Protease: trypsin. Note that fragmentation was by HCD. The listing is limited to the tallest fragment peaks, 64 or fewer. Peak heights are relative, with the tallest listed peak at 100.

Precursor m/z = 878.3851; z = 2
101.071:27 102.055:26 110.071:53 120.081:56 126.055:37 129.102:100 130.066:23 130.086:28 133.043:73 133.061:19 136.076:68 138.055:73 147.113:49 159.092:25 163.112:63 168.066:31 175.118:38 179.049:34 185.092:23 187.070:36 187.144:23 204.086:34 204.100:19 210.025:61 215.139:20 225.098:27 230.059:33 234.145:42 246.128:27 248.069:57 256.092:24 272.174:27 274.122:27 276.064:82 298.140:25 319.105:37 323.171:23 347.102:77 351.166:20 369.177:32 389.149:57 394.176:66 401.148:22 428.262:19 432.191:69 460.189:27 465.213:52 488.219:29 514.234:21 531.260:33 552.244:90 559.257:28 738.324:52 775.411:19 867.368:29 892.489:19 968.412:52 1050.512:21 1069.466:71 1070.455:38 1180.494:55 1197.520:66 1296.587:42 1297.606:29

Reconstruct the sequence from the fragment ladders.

Neutral precursor mass: 1754.756 Da, from m/z 878.3851 at charge 2+.

y ladder as read from the C-terminus, with water plus a proton (19.018) as the base:
y1 147.113: +128.095 = K
y2 234.145: +87.032 = S
y3 394.176: +160.031 = C(+57.02)
y4 465.213: +71.037 = A
y5 552.244: +87.031 = S
y6 738.324: +186.080 = W
y7 867.368: +129.044 = E
y8 968.412: +101.044 = T
y9 1069.466: +101.054 = T
y10 1197.520: +128.054 = Q
y11 1296.587: +99.067 = V
What remains between the final y ion and the whole peptide (MH+)? 459.18 = a gap of unknown composition

Series: b; read from: N-terminus; start: a proton (1.007):
b(n) 187.070: +186.063 = maybe W, or A + D, or E + G; order not shown
b(n) 347.102: +160.032 = C(+57.02)
b(n) 460.189: +113.087 = L/I
b(n) 559.257: +99.068 = V

Together the steps give (186.063 Da)C(+57.02)LVQTTEWSAC(+57.02)SK, with each open stretch written as its mass. L = Leu or Ile.

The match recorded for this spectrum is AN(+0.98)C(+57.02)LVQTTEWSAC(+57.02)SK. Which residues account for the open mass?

AN(+0.98) accounts for the 186.063 gap (calc. 186.064).
Its calculated mass is 1754.760 Da, and the precursor gives 1754.756.

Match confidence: 0.99
Ion assignments: 147.113 = y1 | 234.145 = y2 | 394.176 = y3 | 465.213 = y4 | 552.244 = y5 | 738.324 = y6 | 867.368 = y7 | 968.412 = y8 | 1069.466 = y9 | 1197.520 = y10 | 1296.587 = y11 | 187.070 = b2 | 347.102 = b3 | 460.189 = b4 | 559.257 = b5 | 129.102 = y1-H2O | 130.086 = y1-NH3 | 1180.494 = y10-NH3 | 319.105 = a3 | 432.191 = a4 | 531.260 = a5 | 389.149 = int. N(+0.98)C(+57.02)L | 488.219 = int. N(+0.98)C(+57.02)LV | 101.071 = Imm-Q | 102.055 = Imm-E | 133.043 = Imm-C(cam) | 159.092 = Imm-W